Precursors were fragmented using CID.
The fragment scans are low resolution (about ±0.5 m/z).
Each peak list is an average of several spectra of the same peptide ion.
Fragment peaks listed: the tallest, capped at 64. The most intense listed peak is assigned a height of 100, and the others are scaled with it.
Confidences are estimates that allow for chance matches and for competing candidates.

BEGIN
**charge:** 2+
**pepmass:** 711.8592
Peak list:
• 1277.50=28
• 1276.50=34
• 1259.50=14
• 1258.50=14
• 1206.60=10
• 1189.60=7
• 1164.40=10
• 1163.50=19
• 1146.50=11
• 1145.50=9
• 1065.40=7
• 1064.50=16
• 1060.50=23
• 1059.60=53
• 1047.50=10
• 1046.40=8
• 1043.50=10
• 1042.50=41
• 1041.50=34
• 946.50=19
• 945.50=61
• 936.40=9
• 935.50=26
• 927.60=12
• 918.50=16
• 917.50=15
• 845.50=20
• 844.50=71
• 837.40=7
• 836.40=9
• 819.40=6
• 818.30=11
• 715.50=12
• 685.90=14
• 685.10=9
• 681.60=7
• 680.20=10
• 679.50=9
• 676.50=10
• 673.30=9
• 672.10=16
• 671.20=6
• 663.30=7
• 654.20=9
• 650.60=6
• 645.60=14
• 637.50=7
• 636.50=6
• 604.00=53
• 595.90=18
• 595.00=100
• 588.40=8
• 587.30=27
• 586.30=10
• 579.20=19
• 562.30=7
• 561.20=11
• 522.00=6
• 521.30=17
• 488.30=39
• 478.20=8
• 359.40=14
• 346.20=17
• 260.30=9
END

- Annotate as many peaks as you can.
  260.30 y2, 359.40 y3, 488.30 y4, 587.30 y5, 715.50 y6, 844.50 y7, 945.50 y8, 1059.60 y9, 1206.60 y10, 604.00 y10(2+), 478.20 b4, 579.20 b5, 836.40 b7, 935.50 b8, 1064.50 b9, 1163.50 b10, 1276.50 b11, 1042.50 y9-NH3, 1189.60 y10-NH3, 595.00 y10-H2O(2+), 346.20 b3-H2O, 561.20 b5-H2O, 818.30 b7-H2O, 1046.40 b9-H2O, 1047.50 b9-NH3, 1145.50 b10-H2O, 1146.50 b10-NH3, 1258.50 b11-H2O, 588.40 y5 13C, 845.50 y7 13C, 936.40 b8 13C, 946.50 y8 13C, 1043.50 y9-NH3 13C, 1060.50 y9 13C, 1065.40 b9 13C, 1164.40 b10 13C, 1259.50 b11-H2O 13C, 1277.50 b11 13C

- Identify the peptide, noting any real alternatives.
  #1 DTFNTEQVEVIK (0.99)

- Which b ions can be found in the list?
  b4, b5, b7, b8, b9, b10 and b11.

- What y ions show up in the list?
  y2, y3, y4, y5, y6, y7, y8, y9 and y10.

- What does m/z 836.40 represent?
  m/z 836.40: b7, the first 7 residues (DTFNTEQ), charge 1+.

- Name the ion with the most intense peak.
  m/z 595.00: y10-H2O(2+), the last 10 residues (FNTEQVEVIK), charge 2+ after loss of water.